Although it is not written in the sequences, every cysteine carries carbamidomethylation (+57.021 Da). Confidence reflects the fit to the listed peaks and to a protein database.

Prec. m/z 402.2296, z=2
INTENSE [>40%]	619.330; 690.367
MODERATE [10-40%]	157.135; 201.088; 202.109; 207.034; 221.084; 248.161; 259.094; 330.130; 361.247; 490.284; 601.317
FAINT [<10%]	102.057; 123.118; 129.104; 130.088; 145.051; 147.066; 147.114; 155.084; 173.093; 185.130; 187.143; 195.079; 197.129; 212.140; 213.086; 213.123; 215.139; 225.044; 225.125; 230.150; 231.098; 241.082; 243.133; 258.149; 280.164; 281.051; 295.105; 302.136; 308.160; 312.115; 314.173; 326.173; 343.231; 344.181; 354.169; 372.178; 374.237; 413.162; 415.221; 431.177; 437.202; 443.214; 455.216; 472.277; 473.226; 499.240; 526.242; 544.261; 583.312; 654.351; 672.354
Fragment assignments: y1 +K = 147.114, y2 +T = 248.161, y3 +L = 361.247, y4 +E = 490.284, y5 +E = 619.330, y6 +A = 690.367, b2 +LA = 185.130, b3 +E = 314.173, b4 +E = 443.214, y1-H2O = 129.104, y1-NH3 = 130.088, y2-H2O = 230.150, y3-H2O = 343.231, y4-H2O = 472.277, y5-H2O = 601.317, y6-H2O = 672.354, a2 = 157.135, a4 = 415.221, internal-AE-CO = 173.093, internal-LT-CO = 187.143, internal-LT-H2O = 197.129, internal-AE = 201.088, internal-LT = 215.139, internal-EL-H2O = 225.125, internal-EE-CO = 231.098, internal-EE-H2O = 241.082, internal-EL = 243.133, internal-EE = 259.094, internal-ELT-H2O = 326.173, internal-AEE = 330.130, internal-ELT = 344.181, internal-EEL-H2O = 354.169, internal-EEL = 372.178, internal-EELT = 473.226, immonium E = 102.057
Assignment: LAEELTK, confident
Modifications: none
Protein's organism: Oryctolagus cuniculus

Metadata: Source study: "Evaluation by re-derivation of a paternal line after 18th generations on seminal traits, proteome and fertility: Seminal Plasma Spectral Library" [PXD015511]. Sample organism: Oryctolagus cuniculus. Experimental condition: strain: paternal line R; material: seminal plasma; extract: 1D SDS-PAGE gel slices, in-gel trypsin digest. Digestion was done with trypsin. Instrument | TripleTOF 5600.